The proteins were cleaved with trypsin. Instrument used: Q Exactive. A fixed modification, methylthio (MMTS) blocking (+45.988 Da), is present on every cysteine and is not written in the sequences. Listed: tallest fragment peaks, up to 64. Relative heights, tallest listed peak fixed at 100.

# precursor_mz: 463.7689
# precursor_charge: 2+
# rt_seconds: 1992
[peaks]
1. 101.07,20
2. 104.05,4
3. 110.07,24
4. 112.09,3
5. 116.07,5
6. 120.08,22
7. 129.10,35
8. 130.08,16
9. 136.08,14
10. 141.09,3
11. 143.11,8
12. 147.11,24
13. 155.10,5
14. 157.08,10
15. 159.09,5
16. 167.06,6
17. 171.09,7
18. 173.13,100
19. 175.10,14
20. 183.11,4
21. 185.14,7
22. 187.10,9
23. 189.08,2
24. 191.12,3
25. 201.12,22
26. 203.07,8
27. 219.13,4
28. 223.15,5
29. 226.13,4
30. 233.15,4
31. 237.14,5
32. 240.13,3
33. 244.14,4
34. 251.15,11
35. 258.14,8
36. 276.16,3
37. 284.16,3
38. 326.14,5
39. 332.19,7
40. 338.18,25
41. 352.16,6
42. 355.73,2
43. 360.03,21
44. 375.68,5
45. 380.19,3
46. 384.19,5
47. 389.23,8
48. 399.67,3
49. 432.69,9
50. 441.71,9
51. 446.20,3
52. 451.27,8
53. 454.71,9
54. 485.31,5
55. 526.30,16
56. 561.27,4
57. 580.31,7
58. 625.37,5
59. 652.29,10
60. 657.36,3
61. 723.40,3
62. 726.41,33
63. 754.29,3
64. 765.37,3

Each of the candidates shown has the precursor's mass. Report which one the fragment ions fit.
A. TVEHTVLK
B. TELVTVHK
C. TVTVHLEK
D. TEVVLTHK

C = TVTVHLEK. Match counts for b and y ions: 3 for A, 1 for B, 7 for C and 1 for D.

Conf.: very high
Fragment matches: 110.07 [imm(H)], 129.10 [y_1-18], 130.08 [y_1-17], 147.11 [y_1], 173.13 [a_2], 183.11 [b_2-18], 201.12 [b_2], 258.14 [y_2-18], 276.16 [y_2], 284.16 [b_3-18], 338.18 [int(TVH)], 380.19 [int(HLE)], 389.23 [y_3], 451.27 [int(TVHL)], 526.30 [y_4], 625.37 [y_5], 726.41 [y_6]